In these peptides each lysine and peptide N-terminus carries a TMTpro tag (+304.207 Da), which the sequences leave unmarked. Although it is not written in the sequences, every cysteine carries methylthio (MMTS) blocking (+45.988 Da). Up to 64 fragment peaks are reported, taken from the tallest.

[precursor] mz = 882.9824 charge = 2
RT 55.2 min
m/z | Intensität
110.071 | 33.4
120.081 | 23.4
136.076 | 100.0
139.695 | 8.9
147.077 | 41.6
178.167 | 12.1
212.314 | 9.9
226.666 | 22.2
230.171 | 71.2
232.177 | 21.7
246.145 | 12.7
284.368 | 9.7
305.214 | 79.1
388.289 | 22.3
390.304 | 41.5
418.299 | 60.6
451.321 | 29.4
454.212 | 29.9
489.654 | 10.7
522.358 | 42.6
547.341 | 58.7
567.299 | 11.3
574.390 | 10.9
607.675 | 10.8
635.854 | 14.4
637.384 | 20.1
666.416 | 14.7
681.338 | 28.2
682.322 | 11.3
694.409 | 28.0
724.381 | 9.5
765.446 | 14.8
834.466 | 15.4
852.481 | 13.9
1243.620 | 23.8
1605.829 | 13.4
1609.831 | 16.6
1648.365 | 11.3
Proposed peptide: IEFASFEDAK
Confidence in the match: 99%
Molecular formula: C69[13C]14H127N13[15N]4O24
Explained intensity: 46%
Bonds covered: 8 of 9
Species: Homo sapiens
Precursor neutral mass: 1763.950 Da
Order not fixed by the main ion series: F6-E7
What each peak is: y1 at 451.32, y2 at 522.36, y3 at 637.38, b1 at 418.30, b2 at 547.34, b3 at 694.41, b4 at 765.45, b5 at 852.48, b8 at 1243.62, b5-H2O at 834.47, a1 at 390.30, a3 at 666.42, Imm-F at 120.08, tag ion at 305.21

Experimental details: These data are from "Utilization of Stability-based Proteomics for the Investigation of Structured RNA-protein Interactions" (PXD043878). Sample organism: Homo sapiens. The proteins underwent trypsin digestion. Which instrument and fragmentation? Orbitrap Exploris 480 and HCD.